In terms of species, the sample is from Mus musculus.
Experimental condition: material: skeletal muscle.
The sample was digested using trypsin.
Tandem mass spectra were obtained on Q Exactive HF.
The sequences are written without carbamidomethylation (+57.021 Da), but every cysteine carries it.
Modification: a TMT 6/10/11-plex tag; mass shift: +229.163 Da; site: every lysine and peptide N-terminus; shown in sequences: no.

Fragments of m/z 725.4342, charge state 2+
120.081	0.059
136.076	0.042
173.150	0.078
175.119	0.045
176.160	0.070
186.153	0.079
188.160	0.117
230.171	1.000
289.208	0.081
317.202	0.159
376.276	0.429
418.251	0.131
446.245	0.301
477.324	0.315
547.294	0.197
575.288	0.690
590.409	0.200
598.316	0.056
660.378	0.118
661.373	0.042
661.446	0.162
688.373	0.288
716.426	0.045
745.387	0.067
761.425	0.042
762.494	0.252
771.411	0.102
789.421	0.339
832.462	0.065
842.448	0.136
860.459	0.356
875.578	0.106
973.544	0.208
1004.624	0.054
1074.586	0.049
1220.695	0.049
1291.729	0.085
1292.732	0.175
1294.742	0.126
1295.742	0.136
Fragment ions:
- y1+ +K, 376.276
- y2+ +T, 477.324
- y3+ +L, 590.409
- y4+ +A, 661.446
- y5+ +T, 762.494
- y6+ +I, 875.578
- y7+ +E, 1004.624
- b1+ +S, 317.202
- b2+ +E, 446.245
- b3+ +E, 575.288
- b4+ +I, 688.373
- b5+ +T, 789.421
- b6+ +A, 860.459
- b7+ +L, 973.544
- b8+ +T, 1074.586
- b5-H2O+, 771.411
- b6-H2O+, 842.448
- a1+, 289.208
- a2+, 418.251
- a3+, 547.294
- a4+, 660.378
- a5+, 761.425
- a6+, 832.462
- p-H2O++, 716.426
- cleaved tag, 230.171
Proposed sequence: SEEITALTK (confidence 99%)
Molecular formula: C58[13C]8H114N12[15N]2O21 | Share of listed intensity explained: 83% | Measured neutral mass: 1448.854 Da | Residues the ladder does not order: none